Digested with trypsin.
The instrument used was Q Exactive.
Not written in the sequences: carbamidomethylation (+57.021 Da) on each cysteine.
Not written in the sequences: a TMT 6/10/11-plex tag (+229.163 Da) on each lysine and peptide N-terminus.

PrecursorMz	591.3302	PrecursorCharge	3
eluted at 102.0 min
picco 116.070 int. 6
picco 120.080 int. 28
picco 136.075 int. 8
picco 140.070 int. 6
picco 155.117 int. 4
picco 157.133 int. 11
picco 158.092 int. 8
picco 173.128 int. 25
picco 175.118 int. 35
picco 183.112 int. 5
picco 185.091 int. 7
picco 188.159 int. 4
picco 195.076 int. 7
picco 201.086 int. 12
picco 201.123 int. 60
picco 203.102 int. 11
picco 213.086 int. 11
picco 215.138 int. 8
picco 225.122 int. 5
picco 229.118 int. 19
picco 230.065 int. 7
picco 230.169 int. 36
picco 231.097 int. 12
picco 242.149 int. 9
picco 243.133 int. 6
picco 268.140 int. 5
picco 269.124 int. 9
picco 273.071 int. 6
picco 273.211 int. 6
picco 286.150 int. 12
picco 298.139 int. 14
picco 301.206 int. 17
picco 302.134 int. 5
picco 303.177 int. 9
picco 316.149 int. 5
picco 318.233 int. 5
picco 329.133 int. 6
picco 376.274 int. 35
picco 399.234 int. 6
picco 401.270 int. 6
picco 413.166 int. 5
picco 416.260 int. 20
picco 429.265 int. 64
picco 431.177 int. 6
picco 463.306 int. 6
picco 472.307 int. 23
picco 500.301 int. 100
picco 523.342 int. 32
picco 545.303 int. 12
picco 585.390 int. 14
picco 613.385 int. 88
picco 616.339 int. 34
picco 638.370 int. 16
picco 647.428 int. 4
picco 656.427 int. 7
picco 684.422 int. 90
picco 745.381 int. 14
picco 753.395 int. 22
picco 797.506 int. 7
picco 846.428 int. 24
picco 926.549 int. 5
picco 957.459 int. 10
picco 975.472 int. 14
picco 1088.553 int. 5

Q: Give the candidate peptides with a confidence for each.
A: AQALAIETEAELQR (prob. 0.99)

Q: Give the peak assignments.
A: y1-NH3 158.092, y1 175.118, int. EA 201.086, int. ET-CO 203.102, int. ET-H2O 213.086, int. IE-CO 215.138, int. IE-H2O 225.122, tag ion 230.169, int. ET 231.097, int. LQ 242.149, int. IE 243.133, a1 273.211, y2-NH3 286.150, b1 301.206, int. TEA 302.134, y2 303.177, y3-NH3 399.234, a2 401.270, y3 416.260, b2 429.265, int. ETEA 431.177, a3 472.307, b3 500.301, y4 545.303, a4 585.390, b4 613.385, y5 616.339, a5 656.427, b5 684.422, y6 745.381, b6 797.506, y7 846.428, b7 926.549, y8-H2O 957.459, y8 975.472, y9 1088.553

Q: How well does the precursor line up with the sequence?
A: Since the calculated m/z is 591.3299, the error works out to +0.5 ppm.